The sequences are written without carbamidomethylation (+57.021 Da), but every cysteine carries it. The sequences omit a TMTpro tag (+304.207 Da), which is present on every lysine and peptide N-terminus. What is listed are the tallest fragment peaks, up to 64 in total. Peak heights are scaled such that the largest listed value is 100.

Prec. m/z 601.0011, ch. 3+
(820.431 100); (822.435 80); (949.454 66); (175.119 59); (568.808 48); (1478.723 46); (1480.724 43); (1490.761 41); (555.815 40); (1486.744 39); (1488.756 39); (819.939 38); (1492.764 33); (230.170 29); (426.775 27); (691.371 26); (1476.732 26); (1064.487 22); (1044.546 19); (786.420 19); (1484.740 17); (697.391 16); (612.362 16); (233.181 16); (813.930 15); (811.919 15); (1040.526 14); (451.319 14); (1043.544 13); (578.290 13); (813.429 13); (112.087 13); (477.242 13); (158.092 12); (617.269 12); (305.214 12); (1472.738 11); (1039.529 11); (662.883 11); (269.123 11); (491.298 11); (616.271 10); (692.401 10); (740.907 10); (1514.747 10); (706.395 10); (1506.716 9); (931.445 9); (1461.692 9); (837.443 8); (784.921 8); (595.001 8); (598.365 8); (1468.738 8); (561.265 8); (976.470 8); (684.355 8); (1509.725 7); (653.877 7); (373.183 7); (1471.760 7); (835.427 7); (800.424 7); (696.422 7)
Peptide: KDEELTSSQR (secure)
PTMs: only the fixed ones | Monoisotopic mass: 1799.9874 Da | Precursor error: -3.3 ppm | Matched intensity: 33% | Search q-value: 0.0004 | Protein: Membrane-bound glycerophospholipid O-acyltransferase 2 (MBOAT2, Q6ZWT7) | Position in protein: 155-164 | Taxon: Homo sapiens
Explained peaks: 949.454: y8, 175.119: y1, 555.815: b4++, 426.775: b2++, 691.371: y6, 1064.487: y9, 697.391: b7-H2O++, 612.362: b5++, 813.930: b9++, 578.290: y5, 112.087: R-NH3 immonium, 477.242: y4, 158.092: y1-NH3, 305.214: whole tag, 662.883: b6++, 491.298: b3++, 740.907: b8-H2O++, 706.395: b7++, 931.445: y8-H2O, 595.001: precursor-H2O+++, 561.265: y5-NH3, 653.877: b6-H2O++, 373.183: y3-NH3

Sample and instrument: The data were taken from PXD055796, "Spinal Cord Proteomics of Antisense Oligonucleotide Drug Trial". The sample material stems from Homo sapiens. Sample details: run type: fraction series; material: spinal cord tissue; extract: high-pH reversed-phase peptide fraction; fraction: 62. The sample was digested using trypsin. Fragment spectra were generated by HCD and measured on Orbitrap Astral.